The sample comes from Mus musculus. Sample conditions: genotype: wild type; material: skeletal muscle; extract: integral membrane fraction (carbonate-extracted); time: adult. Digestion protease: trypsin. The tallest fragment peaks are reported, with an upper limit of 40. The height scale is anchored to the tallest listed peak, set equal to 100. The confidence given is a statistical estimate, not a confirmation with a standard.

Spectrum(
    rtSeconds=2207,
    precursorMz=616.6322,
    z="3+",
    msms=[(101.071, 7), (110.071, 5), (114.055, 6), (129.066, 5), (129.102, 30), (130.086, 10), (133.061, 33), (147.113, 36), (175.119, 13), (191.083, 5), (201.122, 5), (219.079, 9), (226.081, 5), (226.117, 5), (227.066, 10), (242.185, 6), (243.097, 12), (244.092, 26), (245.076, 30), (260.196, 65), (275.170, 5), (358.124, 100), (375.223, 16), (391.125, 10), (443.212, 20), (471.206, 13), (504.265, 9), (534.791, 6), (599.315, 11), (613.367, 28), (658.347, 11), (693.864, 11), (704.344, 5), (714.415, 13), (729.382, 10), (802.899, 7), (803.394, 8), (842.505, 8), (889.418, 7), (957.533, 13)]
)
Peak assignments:
147.113: y1 +K
275.170: y2 +Q
613.367: y5 +PLQ
714.415: y6 +T
842.505: y7 +K
957.533: y8 +D
658.347: y11++ +TEQ
693.864: y12++ +A
729.382: y13++ +A
802.899: y14++ +M(ox)
244.092: b2 +DQ
391.125: b3 +M(ox)
129.102: y1-H2O
130.086: y1-NH3
534.791: y9-NH3++
599.315: y10-NH3++
226.081: b2-H2O
227.066: b2-NH3
101.071: imm. Q
803.394: y14++ 13C
ID: DQM(ox)AATEQDKTPLQQK
Est. probability: 99%
Alternative assignments: none in contention
Mods: oxidation on M3
Calculated mass: 1846.8731 Da
Precursor error: +0.9 ppm
Backbone bonds with an ion: 10 of 15
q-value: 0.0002
From protein: Sarcoplasmic/endoplasmic reticulum calcium ATPase 1 (Atp2a1, Q8R429)
Location: 237-252
Organism: Mus musculus
Precursor neutral mass: 1846.875 Da